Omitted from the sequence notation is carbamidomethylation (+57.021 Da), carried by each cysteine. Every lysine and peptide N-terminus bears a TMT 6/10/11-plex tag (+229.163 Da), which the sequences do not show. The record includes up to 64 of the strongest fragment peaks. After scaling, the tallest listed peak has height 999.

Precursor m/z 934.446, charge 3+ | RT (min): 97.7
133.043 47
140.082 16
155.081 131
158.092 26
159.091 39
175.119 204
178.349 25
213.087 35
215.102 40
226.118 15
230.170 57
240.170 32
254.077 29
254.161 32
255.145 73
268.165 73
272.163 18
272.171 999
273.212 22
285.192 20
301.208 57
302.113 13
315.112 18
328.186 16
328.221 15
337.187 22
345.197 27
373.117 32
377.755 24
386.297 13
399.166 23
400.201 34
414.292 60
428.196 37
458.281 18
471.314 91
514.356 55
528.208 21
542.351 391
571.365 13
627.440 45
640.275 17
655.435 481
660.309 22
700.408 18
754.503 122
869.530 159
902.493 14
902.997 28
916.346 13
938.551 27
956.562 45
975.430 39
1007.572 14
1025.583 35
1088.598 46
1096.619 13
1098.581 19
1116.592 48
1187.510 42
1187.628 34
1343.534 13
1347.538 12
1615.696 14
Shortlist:
#1 ALGALVDSCAPGLCPDWESWDPR, very high, 99%
Molecular formula: C120[13C]4H186N31[15N]O38S2
Monoisotopic mass: 2800.3152 Da
Matched intensity: 89%
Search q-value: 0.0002
Measured neutral mass: 2800.316 Da
Order taken from the database: P11-L13, P15-D16, W17-E18, S19-D21
Ions assigned: 175.119 [y1], 272.171 [y2], 660.309 [y5], 975.430 [y7], 1187.510 [y9], 1347.538 [y10], 301.208 [b1], 414.292 [b2], 471.314 [b3], 542.351 [b4], 655.435 [b5], 754.503 [b6], 869.530 [b7], 956.562 [b8], 1116.592 [b9], 1187.628 [b10], 158.092 [y1-NH3], 254.161 [y2-H2O], 255.145 [y2-NH3], 938.551 [b8-H2O], 1098.581 [b9-H2O], 273.212 [a1], 386.297 [a2], 514.356 [a4], 627.440 [a5], 1088.598 [a9], 155.081 [internal PG], 213.087 [internal PD], 215.102 [internal VD], 226.118 [internal APG], 268.165 [internal PGL], 302.113 [internal DW], 328.186 [internal LVD], 373.117 [internal CPD], 399.166 [internal PDW], 428.196 [internal PGLC], 528.208 [internal PDWE], 640.275 [internal PGLCPD], 133.043 [imm. C(cam)], 159.091 [imm. W], 230.170 [intact tag]

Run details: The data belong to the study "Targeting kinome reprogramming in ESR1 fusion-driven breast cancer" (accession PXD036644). Species in the dataset: Homo sapiens and Mus musculus. The study profiles proteome, phosphoproteome and enriched kinome of estrogen receptor-positive breast cancer patient-derived xenograft tumors, including ESR1 fusion-driven models, to find kinase reprogramming that could be targeted. Tumors were compared in multiplexed TMT experiments with deep fractionation and by targeted kinobead assays. Experimental condition: material: patient-derived xenograft tumor; clinical group: ER-positive breast cancer; fraction: 04. Proteins were digested with trypsin. Fragmentation: HCD; instrument: LTQ Orbitrap.